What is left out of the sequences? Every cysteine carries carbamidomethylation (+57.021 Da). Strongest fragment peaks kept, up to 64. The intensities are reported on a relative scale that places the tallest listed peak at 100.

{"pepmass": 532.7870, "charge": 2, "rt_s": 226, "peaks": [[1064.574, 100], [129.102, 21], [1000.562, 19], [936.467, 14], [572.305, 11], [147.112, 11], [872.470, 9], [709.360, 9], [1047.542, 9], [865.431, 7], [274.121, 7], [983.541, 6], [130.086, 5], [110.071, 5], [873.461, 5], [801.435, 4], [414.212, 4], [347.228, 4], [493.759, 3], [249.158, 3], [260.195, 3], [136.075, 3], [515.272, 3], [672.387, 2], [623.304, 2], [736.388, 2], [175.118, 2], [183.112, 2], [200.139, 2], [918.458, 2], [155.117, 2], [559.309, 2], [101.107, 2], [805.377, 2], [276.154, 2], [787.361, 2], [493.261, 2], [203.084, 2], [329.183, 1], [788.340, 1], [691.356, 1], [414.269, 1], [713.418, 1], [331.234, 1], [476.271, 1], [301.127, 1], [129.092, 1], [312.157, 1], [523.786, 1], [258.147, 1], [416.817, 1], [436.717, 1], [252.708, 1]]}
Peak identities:
| m/z | ion |
|---|---|
| 147.112 | y(1) +K |
| 260.195 | y(2) +I |
| 347.228 | y(3) +S |
| 476.271 | y(4) +E |
| 623.304 | y(5) +M[Oxidation] |
| 312.157 | y(5)^2 |
| 736.388 | y(6) +I |
| 865.431 | y(7) +E |
| 936.467 | y(8) +A |
| 200.139 | b(2) +KA |
| 329.183 | b(3) +E |
| 805.377 | b(7) |
| 918.458 | b(8) +I |
| 129.102 | y(1)-18 |
| 130.086 | y(1)-17 |
| 559.309 | y(5)-64 |
| 672.387 | y(6)-64 |
| 801.435 | y(7)-64 |
| 872.470 | y(8)-64 |
| 183.112 | b(2)-17 |
| 787.361 | b(7)-18 |
| 788.340 | b(7)-17 |
| 101.107 | a(1) |
Hits:
#1 KAEIM[Oxidation]ESIK	99%
Intensity explained: 33%; Cleavages seen: 8 of 8; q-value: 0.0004; Order not shown by the fragments: none

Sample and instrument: Cleaved with trypsin. The instrument in this experiment was Orbitrap Fusion Lumos.